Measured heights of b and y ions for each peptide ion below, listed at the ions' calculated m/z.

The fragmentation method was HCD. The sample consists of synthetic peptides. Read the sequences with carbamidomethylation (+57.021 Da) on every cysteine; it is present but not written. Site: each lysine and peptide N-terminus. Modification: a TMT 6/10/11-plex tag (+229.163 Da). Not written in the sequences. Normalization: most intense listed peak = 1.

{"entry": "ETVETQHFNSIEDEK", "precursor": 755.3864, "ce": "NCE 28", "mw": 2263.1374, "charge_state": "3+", "m_z": [359.213, 376.276, 505.318, 527.772, 601.306, 620.345, 658.328, 674.341, 688.371, 701.844, 789.419, 822.907, 862.472, 880.420, 917.478, 949.504, 1054.537, 1063.547, 1210.615], "ab": [0.14, 0.55, 0.39, 1.00, 0.54, 0.38, 0.87, 0.38, 0.34, 0.71, 0.31, 0.21, 0.32, 0.23, 0.88, 0.34, 0.45, 0.60, 0.26], "assignment": ["b1", "y1", "y2", "b7++", "b8++", "y3", "b9++", "y9++", "b4", "b10++", "b5", "b12++", "y5", "b13++", "b6", "y6", "b7", "y7", "y8"]}

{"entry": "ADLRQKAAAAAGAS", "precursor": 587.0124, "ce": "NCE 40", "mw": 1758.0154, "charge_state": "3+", "m_z": [106.050, 177.087, 234.108, 301.207, 305.146, 343.213, 416.234, 529.318, 585.872, 615.859, 621.390, 656.909, 672.401, 685.419, 692.427, 727.946, 763.464, 791.975, 813.478, 827.494], "ab": [0.18, 0.13, 0.01, 0.09, 0.02, 0.05, 1.00, 0.04, 0.01, 0.01, 0.03, 0.08, 0.30, 0.04, 0.18, 0.16, 0.09, 0.15, 0.02, 0.01], "assignment": ["y1", "y2", "y3", "b1", "y4", "b4++", "b2", "b3", "b6++", "y11++", "b7++", "b8++", "y12++", "b4", "b9++", "b10++", "b11++", "b12++", "b5", "b13++"]}

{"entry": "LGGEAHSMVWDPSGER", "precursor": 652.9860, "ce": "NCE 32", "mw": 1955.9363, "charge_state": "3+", "m_z": [175.119, 343.254, 397.722, 441.238, 457.297, 506.758, 545.268, 556.292, 586.340, 649.332, 650.791, 657.377, 660.295, 706.845, 794.436, 846.374, 881.468, 945.442, 1012.508, 1076.483, 1111.577, 1163.515], "ab": [0.09, 0.07, 0.32, 0.66, 0.02, 0.19, 1.00, 0.19, 0.24, 0.02, 0.01, 0.42, 0.10, 0.17, 0.06, 0.28, 0.02, 0.16, 0.02, 0.13, 0.02, 0.17], "assignment": ["y1", "b1", "b6++", "b7++", "b3", "b8++", "y5", "b9++", "b4", "b10++", "y11++", "b5", "y6", "b11++", "b6", "y7", "b7", "y8", "b8", "y9", "b9", "y10"]}

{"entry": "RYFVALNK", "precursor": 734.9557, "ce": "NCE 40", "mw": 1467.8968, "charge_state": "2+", "m_z": [376.276, 386.271, 387.258, 490.319, 549.335, 603.403, 674.440, 696.403, 773.508, 795.471, 866.509, 920.577, 979.593, 1083.640, 1093.636], "ab": [1.00, 0.44, 0.06, 0.38, 0.07, 0.24, 0.32, 0.13, 0.16, 0.12, 0.18, 0.14, 0.19, 0.21, 0.19], "assignment": ["y1", "b1", "y5++", "y2", "b2", "y3", "y4", "b3", "y5", "b4", "b5", "y6", "b6", "y7", "b7"]}

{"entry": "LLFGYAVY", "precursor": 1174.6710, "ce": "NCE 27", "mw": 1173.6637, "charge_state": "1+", "m_z": [343.254, 456.338, 603.407, 660.428, 719.340, 823.492, 832.424, 894.529, 993.597], "ab": [0.25, 0.45, 0.42, 0.31, 0.01, 0.62, 0.03, 0.93, 1.00], "assignment": ["b1", "b2", "b3", "b4", "y6", "b5", "y7", "b6", "b7"]}

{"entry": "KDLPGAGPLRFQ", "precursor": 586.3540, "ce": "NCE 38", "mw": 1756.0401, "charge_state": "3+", "m_z": [147.076, 294.145, 294.218, 351.731, 408.273, 450.246, 456.800, 471.761, 485.310, 520.829, 549.340, 597.866, 654.408, 660.383, 702.455, 717.404, 788.441, 815.539, 845.463, 942.516, 1055.600], "ab": [0.04, 0.03, 0.03, 1.00, 0.20, 0.01, 0.02, 0.03, 0.06, 0.04, 0.16, 0.02, 0.04, 0.03, 0.07, 0.06, 0.03, 0.02, 0.08, 0.21, 0.08], "assignment": ["y1", "y2", "b1++", "b2++", "b3++", "y3", "b4++", "y9++", "b5++", "b6++", "b7++", "b8++", "b9++", "y5", "b2", "y6", "y7", "b3", "y8", "y9", "y10"]}

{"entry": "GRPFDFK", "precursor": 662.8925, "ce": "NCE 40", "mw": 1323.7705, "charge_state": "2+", "m_z": [287.192, 376.276, 401.724, 443.293, 519.800, 523.344, 540.346, 638.371, 687.414, 802.441, 882.492, 949.509], "ab": [0.12, 0.29, 0.12, 0.49, 0.03, 0.94, 0.01, 0.13, 0.08, 1.00, 0.49, 0.05], "assignment": ["b1", "y1", "b5++", "b2", "y6++", "y2", "b3", "y3", "b4", "b5", "y5", "b6"]}

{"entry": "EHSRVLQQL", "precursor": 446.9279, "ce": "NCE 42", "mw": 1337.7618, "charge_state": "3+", "m_z": [132.102, 248.639, 292.156, 359.213, 370.206, 388.219, 419.740, 476.282, 496.272, 540.312, 583.304, 604.341, 739.405, 838.473, 951.557], "ab": [0.22, 0.08, 0.03, 0.27, 1.00, 0.02, 0.34, 0.24, 0.11, 0.16, 0.04, 0.01, 0.02, 0.01, 0.02], "assignment": ["y1", "b2++", "b3++", "b1", "b4++", "y3", "b5++", "b6++", "b2", "b7++", "b3", "b8++", "b4", "b5", "b6"]}

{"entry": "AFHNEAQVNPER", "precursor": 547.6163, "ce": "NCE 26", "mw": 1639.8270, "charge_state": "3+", "m_z": [175.119, 293.171, 350.192, 401.214, 414.714, 448.276, 450.232, 514.262, 515.257, 528.757, 563.796, 585.335, 614.326, 620.817, 699.378, 733.865, 742.384, 813.421, 899.457, 942.464, 1056.507], "ab": [0.11, 0.17, 0.50, 0.21, 1.00, 0.09, 0.73, 0.65, 0.36, 0.02, 0.22, 0.28, 0.42, 0.17, 0.02, 0.06, 0.44, 0.50, 0.08, 0.14, 0.08], "assignment": ["y1", "b3++", "b4++", "y3", "b5++", "b2", "b6++", "b7++", "y4", "y9++", "b8++", "b3", "y5", "b9++", "b4", "b11++", "y6", "y7", "b6", "y8", "y9"]}

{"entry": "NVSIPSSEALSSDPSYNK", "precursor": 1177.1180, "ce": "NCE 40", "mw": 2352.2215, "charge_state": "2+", "m_z": [344.213, 376.276, 443.282, 490.319, 530.314, 643.398, 653.382, 740.414, 827.482, 837.467, 914.514, 952.494, 1039.526, 1043.557, 1114.594, 1126.558, 1227.678, 1239.642, 1310.679, 1516.769, 1710.838], "ab": [0.48, 0.19, 0.40, 0.15, 1.00, 0.27, 0.11, 0.06, 0.02, 0.80, 0.01, 0.04, 0.04, 0.04, 0.03, 0.06, 0.02, 0.02, 0.02, 0.02, 0.03], "assignment": ["b1", "y1", "b2", "y2", "b3", "b4", "y3", "y4", "b6", "y5", "b7", "y6", "y7", "b8", "b9", "y8", "b10", "y9", "y10", "b13", "y14"]}

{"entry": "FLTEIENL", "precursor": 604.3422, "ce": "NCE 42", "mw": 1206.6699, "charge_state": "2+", "m_z": [132.102, 246.145, 377.239, 490.323, 591.370, 720.413, 833.497, 962.540], "ab": [0.05, 0.07, 0.32, 0.28, 0.31, 1.00, 0.15, 0.08], "assignment": ["y1", "y2", "b1", "b2", "b3", "b4", "b5", "b6"]}

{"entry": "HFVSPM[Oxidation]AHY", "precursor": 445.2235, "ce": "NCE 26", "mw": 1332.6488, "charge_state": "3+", "m_z": [182.081, 184.118, 257.652, 307.187, 317.636, 319.140, 350.703, 361.152, 367.229, 390.177, 399.229, 472.747, 508.265, 514.298, 537.213, 576.795, 613.366, 634.265, 700.398, 721.297, 820.366, 1015.523], "ab": [0.10, 0.05, 0.32, 0.21, 0.30, 0.18, 0.33, 0.14, 0.95, 0.08, 0.02, 0.07, 0.04, 1.00, 0.08, 0.02, 0.24, 0.63, 0.18, 0.69, 0.09, 0.02], "assignment": ["y1", "b1++", "b2++", "b3++", "y5++", "y2", "b4++", "y6++", "b1", "y3", "b5++", "b6++", "b7++", "b2", "y4", "b8++", "b3", "y5", "b4", "y6", "y7", "b7"]}

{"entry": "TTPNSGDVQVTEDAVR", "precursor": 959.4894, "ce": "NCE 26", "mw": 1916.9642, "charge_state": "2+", "m_z": [175.119, 274.187, 331.218, 345.224, 432.266, 460.251, 643.361, 690.342, 730.393, 743.860, 789.410, 794.384, 902.442, 917.469, 1001.510, 1016.537, 1129.569, 1131.564, 1228.637, 1275.618, 1389.661, 1458.727, 1486.713, 1573.754, 1587.761, 1644.791], "ab": [0.37, 0.03, 0.41, 0.98, 1.00, 0.25, 0.09, 0.14, 0.09, 0.10, 0.08, 0.15, 0.81, 0.11, 0.14, 0.75, 0.14, 0.03, 0.15, 0.08, 0.03, 0.12, 0.67, 0.37, 0.16, 0.04], "assignment": ["y1", "y2", "b1", "y3", "b2", "y4", "b4", "y6", "b5", "y14++", "y7", "y15++", "b7", "y8", "b8", "y9", "b9", "y10", "b10", "y12", "y13", "b12", "y14", "b13", "y15", "b14"]}